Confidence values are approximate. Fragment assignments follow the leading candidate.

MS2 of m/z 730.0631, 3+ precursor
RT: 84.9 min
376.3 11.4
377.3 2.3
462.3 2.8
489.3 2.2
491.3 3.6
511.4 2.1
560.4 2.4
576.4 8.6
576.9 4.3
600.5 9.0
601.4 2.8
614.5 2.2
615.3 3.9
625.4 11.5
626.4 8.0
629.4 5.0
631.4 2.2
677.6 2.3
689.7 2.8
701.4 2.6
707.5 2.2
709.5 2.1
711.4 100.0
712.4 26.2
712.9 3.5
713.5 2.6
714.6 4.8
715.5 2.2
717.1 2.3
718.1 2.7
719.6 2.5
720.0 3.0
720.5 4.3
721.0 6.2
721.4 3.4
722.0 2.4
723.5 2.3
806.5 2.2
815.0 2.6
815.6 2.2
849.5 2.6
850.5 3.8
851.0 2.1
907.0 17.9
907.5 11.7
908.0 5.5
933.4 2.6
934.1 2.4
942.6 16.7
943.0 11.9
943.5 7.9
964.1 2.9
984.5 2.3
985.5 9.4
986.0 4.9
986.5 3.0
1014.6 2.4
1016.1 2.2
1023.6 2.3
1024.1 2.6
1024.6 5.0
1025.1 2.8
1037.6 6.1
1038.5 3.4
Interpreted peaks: 491.3 [y4+] | 576.4 [y7++] | 376.3 [b1+] | 489.3 [b2+] | 560.4 [b3+] | 631.4 [b4+] | 1037.6 [b8+] | 1038.5 [b8+ M+1]
Possible identities: {"[iTRAQ8plex]-ALAAAGYDVEK[iTRAQ8plex]NN[Deamidated]SR": "moderate", "[iTRAQ8plex]-ALAAAGYDVEK[iTRAQ8plex]N[Deamidated]NSR": "very weak"}
Same sequence; the site is what is uncertain.

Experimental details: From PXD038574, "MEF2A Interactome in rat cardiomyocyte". Material from Rattus norvegicus was analysed. Experimental condition: strain: Sprague Dawley; material: primary neonatal cardiomyocytes; treatment: anti-Flag immunoprecipitation; medium: DMEM/F12 with 10% fetal bovine serum; mixed conditions: 3 Flag-MEF2A transfected and 3 non-transfected control IPs. Cleavage enzyme: trypsin. Acquisition details: instrument Orbitrap Fusion, fragmentation CID. Low-resolution MS/MS; allow 0.5 m/z on fragment masses.